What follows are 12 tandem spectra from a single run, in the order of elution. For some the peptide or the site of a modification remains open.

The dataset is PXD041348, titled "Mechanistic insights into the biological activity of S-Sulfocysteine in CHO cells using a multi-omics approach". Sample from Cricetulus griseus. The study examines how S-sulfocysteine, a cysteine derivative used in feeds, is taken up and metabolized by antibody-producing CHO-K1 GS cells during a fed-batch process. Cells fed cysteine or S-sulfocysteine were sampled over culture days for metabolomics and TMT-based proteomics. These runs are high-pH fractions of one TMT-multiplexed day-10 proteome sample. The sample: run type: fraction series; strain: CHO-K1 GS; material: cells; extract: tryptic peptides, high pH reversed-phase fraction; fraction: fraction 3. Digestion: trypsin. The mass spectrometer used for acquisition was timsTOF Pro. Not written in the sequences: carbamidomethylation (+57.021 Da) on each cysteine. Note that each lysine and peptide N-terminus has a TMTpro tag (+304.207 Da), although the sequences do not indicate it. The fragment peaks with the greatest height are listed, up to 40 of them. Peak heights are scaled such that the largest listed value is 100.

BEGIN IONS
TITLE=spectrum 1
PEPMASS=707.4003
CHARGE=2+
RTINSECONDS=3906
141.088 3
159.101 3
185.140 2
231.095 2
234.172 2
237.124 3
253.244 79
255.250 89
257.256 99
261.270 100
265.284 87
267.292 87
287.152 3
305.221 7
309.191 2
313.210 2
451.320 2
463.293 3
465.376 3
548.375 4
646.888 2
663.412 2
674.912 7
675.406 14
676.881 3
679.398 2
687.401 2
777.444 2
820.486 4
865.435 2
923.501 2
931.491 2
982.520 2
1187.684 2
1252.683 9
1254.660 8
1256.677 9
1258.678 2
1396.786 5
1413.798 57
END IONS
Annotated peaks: none made
Interpretation: none found
Observed mass: 1412.786 Da

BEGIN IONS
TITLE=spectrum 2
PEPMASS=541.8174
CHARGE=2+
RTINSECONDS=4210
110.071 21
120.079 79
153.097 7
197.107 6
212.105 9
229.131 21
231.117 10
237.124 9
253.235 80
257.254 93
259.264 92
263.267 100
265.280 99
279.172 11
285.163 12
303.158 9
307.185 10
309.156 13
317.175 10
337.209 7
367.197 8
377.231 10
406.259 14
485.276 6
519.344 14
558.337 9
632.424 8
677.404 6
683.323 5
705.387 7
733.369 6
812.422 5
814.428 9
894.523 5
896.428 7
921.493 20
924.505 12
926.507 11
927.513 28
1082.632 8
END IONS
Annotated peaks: none made
Interpretation: no confident match
Observed mass: 1081.620 Da

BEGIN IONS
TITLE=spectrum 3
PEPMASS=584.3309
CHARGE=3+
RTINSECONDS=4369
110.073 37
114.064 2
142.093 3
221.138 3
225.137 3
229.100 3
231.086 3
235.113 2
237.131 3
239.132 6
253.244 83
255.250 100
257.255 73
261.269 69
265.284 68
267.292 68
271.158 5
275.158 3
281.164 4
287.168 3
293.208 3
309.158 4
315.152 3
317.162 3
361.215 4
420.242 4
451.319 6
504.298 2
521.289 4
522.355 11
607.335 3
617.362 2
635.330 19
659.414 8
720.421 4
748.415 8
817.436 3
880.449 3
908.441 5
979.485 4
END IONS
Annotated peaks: none made
Interpretation: no reliable match
Observed mass: 1749.971 Da

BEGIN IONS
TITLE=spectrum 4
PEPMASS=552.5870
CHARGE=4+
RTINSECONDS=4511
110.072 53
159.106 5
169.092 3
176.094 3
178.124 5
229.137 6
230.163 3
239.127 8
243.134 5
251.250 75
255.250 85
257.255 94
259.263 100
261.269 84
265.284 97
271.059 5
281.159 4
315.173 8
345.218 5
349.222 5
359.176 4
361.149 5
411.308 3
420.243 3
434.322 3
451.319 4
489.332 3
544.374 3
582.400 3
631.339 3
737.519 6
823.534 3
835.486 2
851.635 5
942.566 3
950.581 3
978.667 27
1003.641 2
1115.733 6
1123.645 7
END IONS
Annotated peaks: none made
Interpretation: not identified
Observed mass: 2206.319 Da

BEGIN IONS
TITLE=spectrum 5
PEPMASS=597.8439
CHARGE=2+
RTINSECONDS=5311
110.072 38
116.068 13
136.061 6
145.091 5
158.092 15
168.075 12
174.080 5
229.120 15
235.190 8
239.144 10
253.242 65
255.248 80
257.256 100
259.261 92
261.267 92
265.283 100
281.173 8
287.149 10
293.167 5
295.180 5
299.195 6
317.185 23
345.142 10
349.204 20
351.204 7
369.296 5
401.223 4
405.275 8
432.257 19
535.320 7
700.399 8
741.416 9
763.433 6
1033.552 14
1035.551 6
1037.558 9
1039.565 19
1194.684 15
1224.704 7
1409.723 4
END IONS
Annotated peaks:
432.257: y4
535.320: b2 +MV
763.433: b4 +LD
158.092: y1-NH3
741.416: y7-H2O
1194.684: precursor
Interpretation: MVLDSVAR - 45%
Observed mass: 1193.673 Da

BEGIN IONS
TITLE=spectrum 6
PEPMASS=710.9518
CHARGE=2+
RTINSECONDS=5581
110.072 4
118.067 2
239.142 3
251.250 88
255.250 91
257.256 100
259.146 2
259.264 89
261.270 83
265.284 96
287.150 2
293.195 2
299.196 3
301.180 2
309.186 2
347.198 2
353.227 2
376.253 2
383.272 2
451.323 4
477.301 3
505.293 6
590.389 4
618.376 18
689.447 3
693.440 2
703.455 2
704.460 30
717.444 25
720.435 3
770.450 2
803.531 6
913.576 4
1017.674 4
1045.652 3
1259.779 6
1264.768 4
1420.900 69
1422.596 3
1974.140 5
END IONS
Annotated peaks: none made
Interpretation: none found
Observed mass: 1419.889 Da

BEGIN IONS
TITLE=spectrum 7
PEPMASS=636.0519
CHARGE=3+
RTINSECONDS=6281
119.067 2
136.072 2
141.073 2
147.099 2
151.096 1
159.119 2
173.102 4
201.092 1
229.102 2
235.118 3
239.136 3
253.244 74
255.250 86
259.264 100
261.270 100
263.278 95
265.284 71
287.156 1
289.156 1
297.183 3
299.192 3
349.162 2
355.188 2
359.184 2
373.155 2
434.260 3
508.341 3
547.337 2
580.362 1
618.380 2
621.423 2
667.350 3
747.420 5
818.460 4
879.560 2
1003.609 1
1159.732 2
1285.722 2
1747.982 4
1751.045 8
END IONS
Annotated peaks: none made
Interpretation: none found
Observed mass: 1905.134 Da

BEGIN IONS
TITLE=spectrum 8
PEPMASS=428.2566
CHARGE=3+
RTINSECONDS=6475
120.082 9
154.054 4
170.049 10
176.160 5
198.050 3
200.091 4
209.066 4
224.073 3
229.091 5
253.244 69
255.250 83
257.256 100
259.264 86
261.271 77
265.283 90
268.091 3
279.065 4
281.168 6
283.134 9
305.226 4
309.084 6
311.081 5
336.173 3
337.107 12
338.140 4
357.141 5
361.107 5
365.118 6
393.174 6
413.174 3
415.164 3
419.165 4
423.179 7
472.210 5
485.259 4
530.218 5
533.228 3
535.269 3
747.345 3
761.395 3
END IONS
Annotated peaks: none made
Interpretation: unassigned
Observed mass: 1281.748 Da

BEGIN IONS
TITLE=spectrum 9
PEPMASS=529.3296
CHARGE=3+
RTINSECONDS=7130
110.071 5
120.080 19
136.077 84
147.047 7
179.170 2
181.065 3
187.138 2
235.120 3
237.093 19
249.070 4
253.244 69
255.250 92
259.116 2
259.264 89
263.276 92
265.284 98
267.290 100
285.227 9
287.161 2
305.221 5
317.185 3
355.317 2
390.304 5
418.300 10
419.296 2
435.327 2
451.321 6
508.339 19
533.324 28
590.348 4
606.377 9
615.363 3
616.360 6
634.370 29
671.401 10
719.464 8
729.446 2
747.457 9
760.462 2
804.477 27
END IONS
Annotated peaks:
451.321: y1 +K
508.339: y2 +G
418.300: b1 +L
390.304: a1
120.080: Imm-F
Interpretation: LGSFRGRGK - 50%
Observed mass: 1584.967 Da

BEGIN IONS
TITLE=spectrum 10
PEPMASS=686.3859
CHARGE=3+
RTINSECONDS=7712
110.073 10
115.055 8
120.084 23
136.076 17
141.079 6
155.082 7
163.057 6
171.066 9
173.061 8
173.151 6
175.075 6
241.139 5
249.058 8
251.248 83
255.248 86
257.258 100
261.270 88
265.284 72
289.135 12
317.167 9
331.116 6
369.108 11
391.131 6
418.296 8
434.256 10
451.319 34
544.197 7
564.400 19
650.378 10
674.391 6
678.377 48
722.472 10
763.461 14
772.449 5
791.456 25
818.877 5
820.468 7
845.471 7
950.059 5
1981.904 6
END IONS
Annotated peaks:
451.319: y1 +K
564.400: y2 +L
722.472: y4 +GT
434.256: b1 +E
678.377: b3 +PF
791.456: b4 +L
820.468: y5-NH3
650.378: a3
763.461: a4
Interpretation: EPFLLSGGDDGTLK - 90%
Precursor error: +1.0 ppm
Intensity explained: 22%
Bond coverage: 6 of 13
Observed mass: 2056.136 Da

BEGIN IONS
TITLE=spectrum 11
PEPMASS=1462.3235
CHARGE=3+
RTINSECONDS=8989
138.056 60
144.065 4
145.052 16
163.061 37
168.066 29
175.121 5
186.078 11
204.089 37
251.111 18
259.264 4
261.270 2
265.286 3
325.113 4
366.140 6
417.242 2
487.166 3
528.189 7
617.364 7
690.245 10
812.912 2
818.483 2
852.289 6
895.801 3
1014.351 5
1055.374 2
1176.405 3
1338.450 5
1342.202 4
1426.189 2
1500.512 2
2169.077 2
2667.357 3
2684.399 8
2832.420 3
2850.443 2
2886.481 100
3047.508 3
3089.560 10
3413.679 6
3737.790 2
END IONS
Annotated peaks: none made
Interpretation: unknown
Observed mass: 4383.949 Da

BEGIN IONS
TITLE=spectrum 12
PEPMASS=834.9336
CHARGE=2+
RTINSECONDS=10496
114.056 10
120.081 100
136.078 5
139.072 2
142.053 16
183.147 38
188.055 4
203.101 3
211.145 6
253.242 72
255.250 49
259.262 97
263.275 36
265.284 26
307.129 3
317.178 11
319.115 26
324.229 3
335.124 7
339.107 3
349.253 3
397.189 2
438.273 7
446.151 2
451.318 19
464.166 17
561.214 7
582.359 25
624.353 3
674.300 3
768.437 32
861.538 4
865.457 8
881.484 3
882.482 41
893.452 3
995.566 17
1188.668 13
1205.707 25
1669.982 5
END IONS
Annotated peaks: none made
Interpretation: not identified
Observed mass: 1667.853 Da